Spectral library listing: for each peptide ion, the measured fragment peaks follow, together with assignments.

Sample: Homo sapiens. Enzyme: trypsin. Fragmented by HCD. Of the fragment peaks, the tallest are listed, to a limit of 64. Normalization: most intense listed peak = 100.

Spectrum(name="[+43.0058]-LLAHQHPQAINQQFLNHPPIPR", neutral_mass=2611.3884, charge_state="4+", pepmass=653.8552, m_z=np.array([199.180, 226.118, 227.176, 270.180, 272.172, 290.184, 297.157, 320.161, 358.713, 385.174, 474.220, 478.279, 482.310, 484.762, 520.276, 560.300, 563.333, 573.327, 579.362, 587.304, 606.334, 615.087, 615.334, 618.336, 623.822, 624.008, 624.344, 643.104, 643.354, 643.606, 649.854, 650.100, 672.392, 687.353, 700.395, 701.378, 706.710, 715.401, 716.421, 729.293, 730.895, 743.394, 752.386, 758.071, 762.407, 776.739, 777.409, 781.747, 786.437, 787.442, 814.432, 819.435, 822.951, 825.336, 830.465, 866.432, 883.442, 927.495, 935.508, 943.546, 988.411, 1049.547, 1090.612, 1218.673]), relInt=np.array([8, 11, 4, 15, 9, 21, 7, 4, 4, 6, 6, 7, 19, 7, 10, 10, 3, 9, 100, 8, 10, 4, 9, 3, 4, 12, 21, 4, 9, 6, 10, 3, 6, 7, 8, 8, 7, 8, 15, 4, 10, 20, 9, 6, 9, 7, 7, 11, 3, 7, 6, 7, 16, 15, 13, 4, 4, 7, 11, 10, 4, 7, 11, 4]), ann=["", "PQ internal", "", "b2", "y2", "y5++", "PQA internal", "", "y6++", "", "AHQH internal", "b4", "y4", "b8++", "b9++", "", "", "", "y5", "", "b5", "", "", "", "", "y16+++", "y16+++ M+1", "", "", "", "", "", "", "", "", "", "", "a6", "y6", "", "y12++", "b6", "", "y19+++", "", "", "", "y20+++", "", "y13++", "y14-NH3++", "y21+++", "y14++", "", "y7", "", "", "", "y16++", "y8", "", "", "y9", "y10"])
Probability: 0.99

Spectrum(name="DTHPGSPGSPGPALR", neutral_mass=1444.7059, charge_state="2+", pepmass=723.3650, m_z=np.array([110.073, 125.947, 138.067, 155.082, 170.452, 175.121, 228.148, 235.121, 239.116, 258.784, 270.437, 292.106, 292.138, 305.994, 310.117, 318.122, 336.133, 337.025, 354.143, 426.242, 546.799, 577.243, 595.254, 596.249, 606.320, 610.373, 611.363, 615.327, 654.639, 665.852, 714.359, 714.858, 754.431, 836.361, 851.478, 938.512, 995.532, 1074.588, 1092.587]), relInt=np.array([20, 1, 2, 1, 1, 3, 1, 8, 3, 1, 1, 6, 2, 2, 15, 11, 23, 3, 32, 2, 20, 3, 7, 2, 11, 8, 2, 14, 2, 12, 3, 7, 2, 2, 24, 2, 9, 2, 100]), ann=["immonium H", "", "", "PG internal", "", "y1", "", "HP internal", "TH internal", "", "", "", "", "", "", "", "b3-H2O", "", "b3", "y9++", "y12++", "b6-H2O", "b6", "", "y13-H2O++", "y6", "", "y13++", "", "y14++", "precursor-H2O++", "precursor-NH3++", "y8", "b9", "y9", "y10", "y11", "y12-H2O", "y12"])
Probability: 0.99

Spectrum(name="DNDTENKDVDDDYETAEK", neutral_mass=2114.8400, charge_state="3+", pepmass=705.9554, m_z=np.array([147.113, 185.056, 185.165, 187.108, 195.040, 202.083, 212.067, 213.050, 226.119, 230.077, 231.061, 258.144, 276.156, 310.068, 328.078, 345.105, 346.089, 347.194, 383.122, 411.116, 429.126, 446.152, 448.241, 449.239, 466.681, 551.731, 559.277, 577.284, 588.266, 600.718, 701.331, 703.286, 714.314, 740.347, 771.335, 802.336, 817.335, 826.853, 827.347, 836.352, 855.373, 877.378, 886.382, 886.883, 897.321, 914.351, 915.332, 917.397, 932.362, 935.886, 943.889, 952.398, 970.401, 974.370, 1014.394, 1031.420, 1067.425, 1085.427, 1102.456, 1184.491, 1200.446, 1261.462, 1299.520, 1376.498]), relInt=np.array([17, 33, 12, 16, 14, 13, 17, 22, 17, 38, 14, 14, 20, 14, 21, 19, 15, 25, 14, 13, 13, 8, 58, 11, 6, 34, 7, 58, 5, 38, 13, 7, 7, 77, 12, 7, 6, 13, 15, 7, 50, 12, 15, 19, 14, 14, 30, 6, 69, 12, 24, 6, 67, 6, 5, 12, 8, 100, 16, 21, 10, 5, 38, 7]), ann=["y1", "", "", "", "", "a2", "b2-H2O", "b2-NH3", "", "b2", "DD internal", "y2-H2O", "y2", "", "b3-NH3", "b3", "DDD internal", "y3", "", "", "b4-NH3", "b4", "y4", "", "b8++", "", "y5-H2O", "y5", "", "", "", "", "y12++", "y6", "y13++", "", "b7", "y14-H2O++", "y14-NH3++", "", "y7", "y15-H2O++", "y15++", "y15++ M+1", "", "b8-H2O", "b8-NH3", "", "b8", "", "y16++", "y8-H2O", "y8", "", "b9-NH3", "b9", "y9-H2O", "y9", "", "y10", "", "", "y11", "b12"])
Probability: 0.99

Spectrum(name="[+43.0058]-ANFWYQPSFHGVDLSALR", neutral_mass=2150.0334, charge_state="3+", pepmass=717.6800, m_z=np.array([120.081, 129.102, 130.065, 130.086, 136.076, 147.113, 159.091, 171.113, 173.128, 175.086, 175.119, 181.097, 183.149, 185.164, 186.087, 187.144, 199.180, 201.123, 215.139, 221.128, 229.093, 229.117, 233.164, 234.123, 249.123, 260.197, 292.129, 299.140, 322.155, 334.155, 348.166, 350.148, 376.160, 474.214, 484.272, 517.216, 559.356, 562.237, 649.845, 674.390, 704.869, 705.365, 706.355, 777.365, 778.388, 795.408, 801.938, 813.423, 830.472, 837.962, 838.468, 857.560, 879.931, 888.457, 889.446, 937.522, 967.530, 1020.620, 1021.626, 1114.606, 1183.664, 1184.689, 1201.636, 1298.682]), relInt=np.array([75, 27, 11, 15, 72, 22, 22, 9, 21, 9, 34, 17, 11, 13, 33, 12, 12, 17, 10, 56, 74, 8, 14, 16, 30, 11, 14, 10, 14, 12, 27, 12, 41, 11, 24, 14, 35, 11, 100, 18, 20, 57, 11, 10, 14, 18, 9, 9, 64, 10, 13, 13, 9, 22, 10, 10, 36, 12, 15, 10, 10, 20, 9, 73]), ann=["immonium F", "", "", "", "immonium Y", "", "immonium W", "", "LS-CO internal", "", "y1", "", "", "", "", "", "", "LS internal", "", "", "b2", "DL internal", "", "", "", "", "YQ internal", "", "WY-CO internal", "FW internal", "a3", "WY internal", "b3", "", "y9++", "", "y5", "b4", "y12++", "y6", "y13-H2O++", "y13-NH3++", "", "", "", "y14++", "", "", "y8", "", "", "", "y15-NH3++", "y15++", "", "", "y9", "", "", "y10", "", "", "y11", "y12"])
Probability: 0.99